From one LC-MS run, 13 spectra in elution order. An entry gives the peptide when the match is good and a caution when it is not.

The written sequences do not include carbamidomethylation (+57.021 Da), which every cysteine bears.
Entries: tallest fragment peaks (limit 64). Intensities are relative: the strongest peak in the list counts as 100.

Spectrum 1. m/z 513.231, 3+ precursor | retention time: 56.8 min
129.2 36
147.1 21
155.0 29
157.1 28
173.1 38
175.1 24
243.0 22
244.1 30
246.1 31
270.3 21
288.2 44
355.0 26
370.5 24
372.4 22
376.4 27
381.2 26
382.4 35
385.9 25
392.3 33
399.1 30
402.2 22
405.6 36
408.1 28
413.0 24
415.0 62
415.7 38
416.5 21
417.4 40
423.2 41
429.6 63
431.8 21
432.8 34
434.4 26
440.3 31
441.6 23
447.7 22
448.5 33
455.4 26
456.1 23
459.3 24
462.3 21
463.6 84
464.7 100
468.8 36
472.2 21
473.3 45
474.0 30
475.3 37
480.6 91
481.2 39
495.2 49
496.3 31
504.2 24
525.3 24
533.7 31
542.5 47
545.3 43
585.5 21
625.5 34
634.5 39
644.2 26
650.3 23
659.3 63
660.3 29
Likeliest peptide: S(ph)LSSTGEHNQELR (leaning, 65%); alternatively SLS(ph)STGEHNQELR (doubtful, 25%); alternatively SLSS(ph)TGEHNQELR (doubtful, 5%)
Same sequence; the site is what is uncertain.
From protein: Nitrogen permease regulator 3 (NPR3, P38742) | Neutral mass: 1536.671 Da
Annotated peaks, assuming the first:
ion	m/z
y1-H2O	157.1
y1	175.1
y2-H2O or b3-H3PO4	270.3
y2	288.2
y6++	399.1
y3	417.4
b8++	440.3
y7++	463.6
precursor-H3PO4+++	480.6
y9++	542.5
y4	545.3
b7-H3PO4	644.2
y5	659.3
y5 iso1	660.3

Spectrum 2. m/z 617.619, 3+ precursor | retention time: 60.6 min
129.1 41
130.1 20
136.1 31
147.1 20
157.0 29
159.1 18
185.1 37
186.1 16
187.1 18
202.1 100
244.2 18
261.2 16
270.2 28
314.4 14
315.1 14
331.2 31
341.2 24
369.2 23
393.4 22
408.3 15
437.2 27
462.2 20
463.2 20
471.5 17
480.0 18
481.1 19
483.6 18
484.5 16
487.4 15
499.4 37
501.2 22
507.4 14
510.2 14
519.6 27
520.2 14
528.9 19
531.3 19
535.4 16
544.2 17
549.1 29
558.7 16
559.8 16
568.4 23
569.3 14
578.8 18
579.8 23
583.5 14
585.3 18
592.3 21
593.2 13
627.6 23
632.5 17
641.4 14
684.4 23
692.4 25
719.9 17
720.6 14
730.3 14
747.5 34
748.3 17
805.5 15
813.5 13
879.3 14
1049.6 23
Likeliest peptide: SNIALAHSET(ph)PTSSNNK (leaning, 65%); alternatively SNIALAHS(ph)ETPTSSNNK (doubtful, 25%)
Same sequence; the site is what is uncertain.
From protein: BEM1-interacting protein 1 (BOI1, P38041) | Neutral mass: 1849.835 Da
Annotated peaks, assuming the first:
ion	m/z
y1-H2O	129.1
y1	147.1
b2-NH3	185.1
b2	202.1
y2-NH3	244.2
y2	261.2
b3	315.1
b4-NH3	369.2
y4	462.2
b5	499.4
y5-H2O	531.3
precursor-H3PO4+++	585.3
y11-H3PO4++ or b11-H2O++	592.3
y11++	641.4
y7	747.5
y7 iso1	748.3

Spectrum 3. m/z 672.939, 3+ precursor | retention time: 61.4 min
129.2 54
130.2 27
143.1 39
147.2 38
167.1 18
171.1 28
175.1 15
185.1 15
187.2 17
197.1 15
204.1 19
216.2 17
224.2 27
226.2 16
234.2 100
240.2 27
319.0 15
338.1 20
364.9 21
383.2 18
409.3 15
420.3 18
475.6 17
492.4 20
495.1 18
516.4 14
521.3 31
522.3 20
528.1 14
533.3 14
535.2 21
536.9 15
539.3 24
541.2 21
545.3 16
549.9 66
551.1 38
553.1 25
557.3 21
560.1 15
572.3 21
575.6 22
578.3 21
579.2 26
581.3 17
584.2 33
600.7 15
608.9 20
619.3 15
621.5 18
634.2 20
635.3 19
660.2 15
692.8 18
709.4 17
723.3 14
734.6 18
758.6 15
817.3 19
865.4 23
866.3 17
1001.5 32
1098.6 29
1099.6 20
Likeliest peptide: AVS(ph)PTDS(ph)TPPSTHTEDSK (tentative, 45%); alternatively AVS(ph)PTDST(ph)PPSTHTEDSK (doubtful, 35%); alternatively AVS(ph)PT(ph)DSTPPSTHTEDSK (doubtful, 15%)
Same sequence; the site is what is uncertain.
Neutral mass: 2015.795 Da
Annotated peaks, assuming the first:
ion	m/z
y1-H2O	129.2
a2	143.1
y1	147.2
b2	171.1
y3++	175.1
y2-H2O	216.2
y2	234.2
b3-H3PO4	240.2
b3	338.1
y7++	409.3
y10++	549.9
b10++	557.3
y5	579.2
y11++ or b11++	600.7
y7	817.3
y9	1001.5
y10	1098.6
y10 iso1	1099.6

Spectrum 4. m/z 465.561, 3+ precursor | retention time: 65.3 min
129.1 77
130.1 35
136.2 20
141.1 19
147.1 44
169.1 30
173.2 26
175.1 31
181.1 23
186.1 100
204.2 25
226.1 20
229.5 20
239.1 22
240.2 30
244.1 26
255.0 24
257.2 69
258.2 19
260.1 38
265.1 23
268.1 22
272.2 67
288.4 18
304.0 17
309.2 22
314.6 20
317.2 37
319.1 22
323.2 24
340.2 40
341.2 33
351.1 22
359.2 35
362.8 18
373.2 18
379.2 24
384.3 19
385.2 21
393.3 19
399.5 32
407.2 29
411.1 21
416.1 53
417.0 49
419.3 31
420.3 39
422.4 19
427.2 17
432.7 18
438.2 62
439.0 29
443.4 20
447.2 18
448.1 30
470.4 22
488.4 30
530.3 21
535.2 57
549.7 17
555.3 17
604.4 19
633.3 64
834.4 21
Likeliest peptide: KQT(ph)PENEDLLK (confident, 99%)
Matched intensity: 26% | From protein: Protein MLP1 (MLP1, Q02455) | Neutral mass: 1393.661 Da
Annotated peaks:
ion	m/z
y1-H2O or b2++	129.1
y1	147.1
b2-NH3	240.2
b2	257.2
y2	260.1
b4++	268.1
y5++	309.2
b3-H3PO4	340.2
y3	373.2
b3	438.2
y4	488.4
b4	535.2

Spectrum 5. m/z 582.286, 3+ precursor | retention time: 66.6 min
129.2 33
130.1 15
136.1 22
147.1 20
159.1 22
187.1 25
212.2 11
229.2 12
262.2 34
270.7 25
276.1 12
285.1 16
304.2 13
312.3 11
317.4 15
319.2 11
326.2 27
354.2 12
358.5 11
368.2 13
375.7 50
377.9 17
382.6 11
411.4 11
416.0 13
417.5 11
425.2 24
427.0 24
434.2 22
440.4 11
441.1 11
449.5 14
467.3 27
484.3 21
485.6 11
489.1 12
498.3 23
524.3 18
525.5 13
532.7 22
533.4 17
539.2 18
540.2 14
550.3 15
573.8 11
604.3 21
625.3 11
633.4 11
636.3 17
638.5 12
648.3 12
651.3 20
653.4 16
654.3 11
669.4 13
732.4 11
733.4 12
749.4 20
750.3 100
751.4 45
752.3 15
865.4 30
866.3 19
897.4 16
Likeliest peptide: RKS(ph)ITTIDPNNYDK (leaning, 80%); alternatively RKSIT(ph)TIDPNNYDK (doubtful, 15%)
Same sequence; the site is what is uncertain.
From protein: Zinc finger protein MSN4 (MSN4, P33749) | Neutral mass: 1743.836 Da
Annotated peaks, assuming the first:
ion	m/z
a1 or y1-H2O	129.2
Imm-Y	136.1
y1	147.1
y2	262.2
b2 or b5-H3PO4++	285.1
y6++	375.7
y3	425.2
b3-H2O	434.2
b8-H3PO4++	449.5
b4-H3PO4	467.3
y4	539.2
b10++	604.3
b5-H2O	648.3
y5	653.4
b6-H3PO4	669.4
y6-NH3 or b12-H2O++	733.4
b6-H2O	749.4
y6	750.3
y6 iso1	751.4
y7	865.4
y7 iso1	866.3

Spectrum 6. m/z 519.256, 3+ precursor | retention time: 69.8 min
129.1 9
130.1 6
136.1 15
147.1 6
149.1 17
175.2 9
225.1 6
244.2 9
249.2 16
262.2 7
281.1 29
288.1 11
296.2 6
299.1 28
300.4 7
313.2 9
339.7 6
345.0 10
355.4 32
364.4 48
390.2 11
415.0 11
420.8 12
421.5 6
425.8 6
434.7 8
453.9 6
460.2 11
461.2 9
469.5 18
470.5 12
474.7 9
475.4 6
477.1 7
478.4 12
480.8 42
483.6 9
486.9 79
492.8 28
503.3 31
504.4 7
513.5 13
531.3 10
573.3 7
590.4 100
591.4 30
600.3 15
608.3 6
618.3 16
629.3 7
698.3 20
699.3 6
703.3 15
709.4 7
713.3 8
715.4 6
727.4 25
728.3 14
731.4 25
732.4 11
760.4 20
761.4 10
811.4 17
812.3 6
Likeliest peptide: RSS(ph)FASLHSLQSR (leaning, 75%); alternatively RS(ph)SFASLHSLQSR (doubtful, 20%)
Same sequence; the site is what is uncertain.
From protein: SNF1 protein kinase subunit beta-1 (SIP1, P32578) | Neutral mass: 1554.746 Da
Annotated peaks, assuming the first:
ion	m/z
a1	129.1
y1	175.2
b2	244.2
y2	262.2
y7+++	281.1
b3-H3PO4	313.2
y6-H2O++	355.4
y6++	364.4
y3	390.2
y7++	420.8
b4-H3PO4	460.2
b9-H3PO4++	478.4
precursor-H3PO4+++	486.9
y4	503.3
y4 iso1	504.4
precursor-H2O+++	513.5
b5-H3PO4	531.3
y5	590.4
y5 iso1	591.4
b6-H3PO4	618.3
b5	629.3
b6-H2O	698.3
b6-H2O iso1	699.3
y6-H2O	709.4
y6	727.4
y6 iso1	728.3
b7-H3PO4	731.4
b7-H3PO4 iso1	732.4

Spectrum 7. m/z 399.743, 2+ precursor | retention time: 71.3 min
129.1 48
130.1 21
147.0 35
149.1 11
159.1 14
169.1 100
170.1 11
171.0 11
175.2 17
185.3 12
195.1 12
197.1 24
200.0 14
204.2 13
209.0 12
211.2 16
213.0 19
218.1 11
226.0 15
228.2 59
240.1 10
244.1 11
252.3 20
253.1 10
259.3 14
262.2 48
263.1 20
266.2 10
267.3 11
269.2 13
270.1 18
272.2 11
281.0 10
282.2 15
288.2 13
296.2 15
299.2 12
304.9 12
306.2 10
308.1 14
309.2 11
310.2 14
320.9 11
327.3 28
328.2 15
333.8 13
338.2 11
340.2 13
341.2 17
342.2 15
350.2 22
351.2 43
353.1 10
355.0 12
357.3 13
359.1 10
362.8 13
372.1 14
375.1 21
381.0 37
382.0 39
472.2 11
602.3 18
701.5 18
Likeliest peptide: PVLNLDK (fairly confident, 85%); alternatively NVLPDLK (doubtful, 10%)
Different peptides fit this precursor.
Matched intensity: 32% | Neutral mass: 797.471 Da
Annotated peaks, assuming the first:
ion	m/z
y1-H2O	129.1
y1	147.0
a2	169.1
b2	197.1
y2	262.2
a3	282.2
b3	310.2
y6++	351.2
y3	375.1
y5	602.3
y6	701.5

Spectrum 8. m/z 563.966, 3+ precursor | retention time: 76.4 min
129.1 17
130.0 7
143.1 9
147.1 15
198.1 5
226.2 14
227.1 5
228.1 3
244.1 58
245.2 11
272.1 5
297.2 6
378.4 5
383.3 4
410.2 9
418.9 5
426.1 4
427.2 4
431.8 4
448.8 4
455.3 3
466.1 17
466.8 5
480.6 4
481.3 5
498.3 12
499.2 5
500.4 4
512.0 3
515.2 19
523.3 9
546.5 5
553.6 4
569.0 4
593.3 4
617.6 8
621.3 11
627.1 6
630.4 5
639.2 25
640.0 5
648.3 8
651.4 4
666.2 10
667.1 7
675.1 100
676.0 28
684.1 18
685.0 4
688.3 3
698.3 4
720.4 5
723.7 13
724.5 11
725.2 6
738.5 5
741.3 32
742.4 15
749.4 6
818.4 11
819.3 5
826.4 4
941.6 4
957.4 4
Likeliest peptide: RAS(ph)LLQSIPERDPK (confident, 99%)
Matched intensity: 60% | From protein: Uncharacterized protein YMR124W (YMR124W, P39523) | Neutral mass: 1688.876 Da
Annotated peaks:
ion	m/z
a1 or y1-H2O	129.1
y1	147.1
b3++	198.1
y2-H2O	226.2
y2	244.1
b3-H3PO4	297.2
b4-H3PO4	410.2
y4-NH3	498.3
y4-NH3 iso1	499.2
y4	515.2
b5-H3PO4	523.3
a5	593.3
b11-H3PO4++	617.6
b5	621.3
y11++	648.3
b6-H3PO4	651.4
b11++	666.2
b12-H3PO4++	675.1
b12++ or b13-H3PO4++	723.7
b7-H3PO4	738.5
y6	741.3
y6 iso1	742.4
b6	749.4
b7-H2O	818.4
y8	941.6

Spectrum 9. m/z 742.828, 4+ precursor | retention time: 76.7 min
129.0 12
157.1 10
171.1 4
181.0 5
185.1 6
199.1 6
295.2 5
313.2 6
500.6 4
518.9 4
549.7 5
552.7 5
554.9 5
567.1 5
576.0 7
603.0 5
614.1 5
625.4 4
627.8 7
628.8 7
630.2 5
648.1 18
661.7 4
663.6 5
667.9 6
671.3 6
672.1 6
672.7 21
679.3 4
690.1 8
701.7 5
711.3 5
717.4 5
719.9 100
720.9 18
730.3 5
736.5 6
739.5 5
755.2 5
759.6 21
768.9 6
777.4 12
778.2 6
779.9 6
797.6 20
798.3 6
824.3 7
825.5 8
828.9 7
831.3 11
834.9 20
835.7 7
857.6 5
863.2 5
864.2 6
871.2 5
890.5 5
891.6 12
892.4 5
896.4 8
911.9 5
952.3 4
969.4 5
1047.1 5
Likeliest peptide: LAPTNS(ph)GGS(ph)GGKLDDPSGASSYYASHRR (tentative, 50%); alternatively LAPT(ph)NSGGS(ph)GGKLDDPSGASSYYASHRR (doubtful, 35%); alternatively LAPT(ph)NS(ph)GGSGGKLDDPSGASSYYASHRR (doubtful, 15%)
Same sequence; the site is what is uncertain.
From protein: LAS seventeen-binding protein 3 (LSB3, P43603) | Neutral mass: 2967.283 Da
Annotated peaks, assuming the first:
ion	m/z
a2 or y1-H2O	157.1
b2	185.1
y2-H2O	313.2
y13++	719.9
y14++	777.4
y15++	834.9
y16++	891.6
y26-H3PO4+++ or y25+++	896.4
y20-H3PO4++	1047.1

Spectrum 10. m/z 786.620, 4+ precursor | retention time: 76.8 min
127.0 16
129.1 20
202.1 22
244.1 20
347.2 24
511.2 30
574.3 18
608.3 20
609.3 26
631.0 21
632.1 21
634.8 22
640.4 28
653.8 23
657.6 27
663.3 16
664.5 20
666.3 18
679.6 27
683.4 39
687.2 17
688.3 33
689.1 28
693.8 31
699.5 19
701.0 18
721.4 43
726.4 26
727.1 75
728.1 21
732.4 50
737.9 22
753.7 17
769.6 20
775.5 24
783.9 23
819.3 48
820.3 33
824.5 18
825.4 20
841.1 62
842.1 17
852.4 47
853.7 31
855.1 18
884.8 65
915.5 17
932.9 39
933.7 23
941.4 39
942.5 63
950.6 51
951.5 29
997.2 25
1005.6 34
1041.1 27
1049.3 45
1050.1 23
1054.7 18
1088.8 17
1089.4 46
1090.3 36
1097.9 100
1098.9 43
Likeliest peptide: RSPST(ph)PIMPSQNSNNSSSTSAIRPNNYR (tentative, 45%); alternatively RSPS(ph)TPIMPSQNSNNSSSTSAIRPNNYR (doubtful, 30%); alternatively RS(ph)PSTPIMPSQNSNNSSSTSAIRPNNYR (doubtful, 20%)
Same sequence; the site is what is uncertain.
From protein: Flippase kinase 1 (FPK1, P53739) | Neutral mass: 3142.451 Da
Annotated peaks, assuming the first:
ion	m/z
a1	129.1
b2	244.1
b5-H3PO4	511.2
b6-H3PO4	608.3
b5	609.3
y5	663.3
b13-H3PO4++ or y12++	683.4
b7-H3PO4	721.4
y13++	727.1
b13++ or y20+++	732.4
y14++	783.9
y6 or b7	819.3
y15++ or b16-H3PO4++	841.1
b8-H3PO4	852.4
y16++ or b17-H3PO4++	884.8
y17++	941.4
y18++	1005.6
y19++	1049.3

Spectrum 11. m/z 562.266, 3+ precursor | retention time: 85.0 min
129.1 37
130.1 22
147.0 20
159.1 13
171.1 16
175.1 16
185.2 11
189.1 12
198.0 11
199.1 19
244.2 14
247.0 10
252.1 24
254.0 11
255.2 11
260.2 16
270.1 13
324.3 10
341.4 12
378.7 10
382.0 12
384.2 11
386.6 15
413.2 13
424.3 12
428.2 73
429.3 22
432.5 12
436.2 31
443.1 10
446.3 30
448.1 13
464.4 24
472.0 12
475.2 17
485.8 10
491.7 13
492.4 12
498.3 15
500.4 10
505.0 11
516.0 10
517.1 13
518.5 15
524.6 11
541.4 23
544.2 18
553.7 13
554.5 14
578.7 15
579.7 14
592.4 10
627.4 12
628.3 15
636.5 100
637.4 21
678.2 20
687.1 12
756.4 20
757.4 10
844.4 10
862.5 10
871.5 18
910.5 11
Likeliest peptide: ESVDS(ph)SEDSKLPALK (fairly confident, 85%); alternatively ESVDSS(ph)EDSKLPALK (doubtful, 10%)
Same sequence; the site is what is uncertain.
Matched intensity: 35% | From protein: GLC7-interacting protein 3 (GIP3, Q03016) | Neutral mass: 1683.776 Da
Annotated peaks, assuming the first:
ion	m/z
y1-H2O	129.1
y1	147.0
a2	189.1
y2	260.2
y7++	378.7
y4	428.2
y4 iso1	429.3
y8++	436.2
y5	541.4
y10++	544.2
y12-H3PO4++	636.5
y8	871.5

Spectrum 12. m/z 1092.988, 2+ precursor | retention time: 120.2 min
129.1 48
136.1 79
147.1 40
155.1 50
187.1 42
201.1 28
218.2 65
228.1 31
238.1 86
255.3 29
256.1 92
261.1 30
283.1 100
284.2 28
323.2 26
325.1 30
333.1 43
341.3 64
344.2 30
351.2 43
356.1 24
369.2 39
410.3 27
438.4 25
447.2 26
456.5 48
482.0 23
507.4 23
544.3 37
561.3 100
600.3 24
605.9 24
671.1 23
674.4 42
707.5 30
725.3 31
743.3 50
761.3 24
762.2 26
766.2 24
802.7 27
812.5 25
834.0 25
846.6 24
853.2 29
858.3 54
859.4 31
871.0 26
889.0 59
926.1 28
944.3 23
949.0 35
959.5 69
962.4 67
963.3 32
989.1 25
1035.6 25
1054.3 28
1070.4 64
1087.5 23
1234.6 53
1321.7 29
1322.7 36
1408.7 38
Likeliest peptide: FYPGTLSSFQTDS(ph)INNDAK (tentative, 60%); alternatively FYPGTLSSFQT(ph)DSINNDAK (doubtful, 35%)
Same sequence; the site is what is uncertain.
From protein: Pheromone alpha factor receptor (STE2, D6VTK4) | Neutral mass: 2183.961 Da
Annotated peaks, assuming the first:
ion	m/z
y1-H2O	129.1
Imm-Y	136.1
y1	147.1
y2-NH3	201.1
y2	218.2
a2	283.1
y3	333.1
y4 or b4-H2O	447.2
y10-H3PO4++ or y5-NH3	544.3
y5	561.3
y6	674.4
y7-H3PO4	743.3
y14-H3PO4++	761.3
y17-H3PO4++	889.0
y9-H3PO4	959.5
y10-H3PO4	1087.5
y11-H3PO4	1234.6
y12-H3PO4	1321.7
y13-H3PO4	1408.7

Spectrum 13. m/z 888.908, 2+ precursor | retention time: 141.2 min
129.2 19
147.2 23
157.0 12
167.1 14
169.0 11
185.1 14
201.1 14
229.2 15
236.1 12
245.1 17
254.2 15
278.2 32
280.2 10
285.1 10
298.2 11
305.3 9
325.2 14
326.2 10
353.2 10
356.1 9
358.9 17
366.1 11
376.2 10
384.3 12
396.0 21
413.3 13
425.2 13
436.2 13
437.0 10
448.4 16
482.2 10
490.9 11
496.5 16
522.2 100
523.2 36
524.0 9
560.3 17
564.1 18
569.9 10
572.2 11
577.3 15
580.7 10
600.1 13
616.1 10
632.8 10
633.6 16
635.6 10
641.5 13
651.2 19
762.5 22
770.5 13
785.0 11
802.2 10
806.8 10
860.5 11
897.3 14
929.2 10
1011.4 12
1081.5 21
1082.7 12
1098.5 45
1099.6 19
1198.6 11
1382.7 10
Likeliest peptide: VES(ph)PSVSNFVEPFMK (confident, 98%)
Matched intensity: 42% | From protein: Saccharolysin (PRD1, P25375) | Neutral mass: 1775.801 Da
Annotated peaks:
ion	m/z
y1	147.2
a2	201.1
b2	229.2
y2	278.2
b3-H3PO4	298.2
b3	396.0
y3	425.2
b5-H3PO4	482.2
y4	522.2
y4 iso1	523.2
y5 or a6	651.2
y7	897.3
y8	1011.4
y9-NH3	1081.5
y9-NH3 iso1	1082.7
y9	1098.5
y9 iso1	1099.6

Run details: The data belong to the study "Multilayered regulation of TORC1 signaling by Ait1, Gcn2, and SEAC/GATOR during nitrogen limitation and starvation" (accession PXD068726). Source organism: Saccharomyces cerevisiae. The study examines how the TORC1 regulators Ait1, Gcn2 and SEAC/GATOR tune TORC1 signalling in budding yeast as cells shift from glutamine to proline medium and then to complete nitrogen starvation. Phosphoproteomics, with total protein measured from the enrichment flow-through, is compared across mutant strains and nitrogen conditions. Proteolysis: trypsin. The mass spectrometer was Orbitrap Fusion Lumos. Fragment tolerance: 0.5 m/z.